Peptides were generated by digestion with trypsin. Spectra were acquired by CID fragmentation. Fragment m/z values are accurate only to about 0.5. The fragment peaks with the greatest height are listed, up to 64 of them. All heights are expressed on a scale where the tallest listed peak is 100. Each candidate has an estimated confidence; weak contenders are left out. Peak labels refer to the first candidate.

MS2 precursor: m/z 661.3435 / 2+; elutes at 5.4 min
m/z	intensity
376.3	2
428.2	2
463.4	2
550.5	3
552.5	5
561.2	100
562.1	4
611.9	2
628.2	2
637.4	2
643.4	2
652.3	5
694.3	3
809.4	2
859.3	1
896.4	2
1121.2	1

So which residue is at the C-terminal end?
Lysine, K.

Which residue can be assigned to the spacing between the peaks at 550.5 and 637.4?
They sit 86.9 apart, and that matches serine (S) (residue mass 87.0).

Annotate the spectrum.
y1 = 376.3, y2 = 463.4, y3 = 550.5, y9-H2O++ = 552.5, y9++ = 561.2, y10++ = 611.9, b6 = 628.2, y4 = 637.4, p-H2O++ = 652.3, y5 = 694.3, y6 = 809.4, b9 = 859.3, y7 = 896.4

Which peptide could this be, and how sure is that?
VTPQSDGSSSK(+229.16)
ID confidence: confident

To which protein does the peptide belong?
Heat shock 70 kDa protein 4 (HSPA4, P34932, Homo sapiens), residues 467 to 477; number of other genes with the same peptide: 1.

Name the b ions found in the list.
b6 and b9.

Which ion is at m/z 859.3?
m/z 859.3 represents b9, namely the first 9 residues (VTPQSDGSS), charge 1+.

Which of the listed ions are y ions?
y1, y2, y3, y4, y5, y6, y7, y9 and y10.